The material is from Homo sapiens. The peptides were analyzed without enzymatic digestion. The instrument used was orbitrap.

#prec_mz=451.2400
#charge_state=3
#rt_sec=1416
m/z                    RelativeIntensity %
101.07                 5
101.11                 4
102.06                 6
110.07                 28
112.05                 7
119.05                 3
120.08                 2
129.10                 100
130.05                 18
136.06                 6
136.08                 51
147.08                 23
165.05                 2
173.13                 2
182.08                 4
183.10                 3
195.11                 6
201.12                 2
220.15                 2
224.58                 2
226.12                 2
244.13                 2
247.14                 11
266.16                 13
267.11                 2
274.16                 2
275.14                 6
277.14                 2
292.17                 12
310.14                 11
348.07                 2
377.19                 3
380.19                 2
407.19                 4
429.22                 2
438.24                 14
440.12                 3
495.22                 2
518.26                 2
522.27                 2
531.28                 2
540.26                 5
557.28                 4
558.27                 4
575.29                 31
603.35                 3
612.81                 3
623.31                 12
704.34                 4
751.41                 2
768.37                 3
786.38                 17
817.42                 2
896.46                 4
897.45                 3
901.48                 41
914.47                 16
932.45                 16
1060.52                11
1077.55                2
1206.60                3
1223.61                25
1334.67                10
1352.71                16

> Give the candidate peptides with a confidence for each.
KYKDLEHKYQ, probability 99%

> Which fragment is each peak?
136.08 = Imm-Y, 575.29 = y4, 110.07 = Imm-H, 1223.61 = y9, 147.08 = y1, 130.05 = y1-NH3, 914.47 = b7, 932.45 = y7, 438.24 = y3, 266.16 = int. HK, 292.17 = b2, 310.14 = y2, 275.14 = b2-NH3, 102.06 = Imm-E, 101.07 = Imm-Q, 558.27 = y4-NH3, 407.19 = int. YKD, 101.11 = a1, 896.46 = b7-H2O, 557.28 = y4-H2O, 704.34 = y5, 897.45 = b7-NH3, 495.22 = int. DLEH, 817.42 = y6, 267.11 = int. EH, 518.26 = b4-NH3, 274.16 = b2-H2O, 380.19 = int. LEH, 429.22 = int. HKY, 244.13 = int. KD

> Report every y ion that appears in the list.
y1, y2, y3, y4, y5, y6, y7 and y9.

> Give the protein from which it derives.
Angiopoietin-related protein 2 (ANGPTL2, Q9UKU9), residues 175 to 184.

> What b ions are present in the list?
b2 and b7.